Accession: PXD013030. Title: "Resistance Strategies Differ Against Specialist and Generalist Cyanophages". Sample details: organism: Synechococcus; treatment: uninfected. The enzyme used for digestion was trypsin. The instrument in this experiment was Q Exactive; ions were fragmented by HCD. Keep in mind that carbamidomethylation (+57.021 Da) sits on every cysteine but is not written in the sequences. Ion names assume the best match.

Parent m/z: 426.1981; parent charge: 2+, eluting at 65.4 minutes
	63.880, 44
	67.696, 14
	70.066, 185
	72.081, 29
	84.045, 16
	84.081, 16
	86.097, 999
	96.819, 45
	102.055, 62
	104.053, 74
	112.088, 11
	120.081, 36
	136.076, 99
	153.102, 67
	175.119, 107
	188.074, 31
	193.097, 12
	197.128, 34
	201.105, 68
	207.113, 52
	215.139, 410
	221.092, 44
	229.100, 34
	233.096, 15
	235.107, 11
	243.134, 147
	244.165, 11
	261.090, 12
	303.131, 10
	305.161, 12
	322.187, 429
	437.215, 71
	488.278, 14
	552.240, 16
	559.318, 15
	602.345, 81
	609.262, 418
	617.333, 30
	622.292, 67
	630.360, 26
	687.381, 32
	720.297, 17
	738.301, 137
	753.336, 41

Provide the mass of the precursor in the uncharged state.
Result 850.382 Da; calc: (m/z − 1.00728) × 2.

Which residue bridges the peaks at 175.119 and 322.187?
The spacing comes out at 147.068. That corresponds to phenylalanine (F), residue mass 147.068.

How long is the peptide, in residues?
Number of residues: 7.

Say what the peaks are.
175.12 y1, 322.19 y2, 437.22 y3, 552.24 y4, 609.26 y5, 738.30 y6, 243.13 b2, 305.16 y2-NH3, 720.30 y6-H2O, 215.14 a2, 84.05 Imm-E-H2O, 86.10 Imm-L/I, 102.06 Imm-E, 112.09 Imm-R-NH3, 120.08 Imm-F

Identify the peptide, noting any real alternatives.
LEGDDFR [99%]

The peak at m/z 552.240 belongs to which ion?
The ion observed at m/z 552.240 is y4. It represents the last 4 residues (DDFR), charge 1+.

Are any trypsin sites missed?
Missed cleavages: none.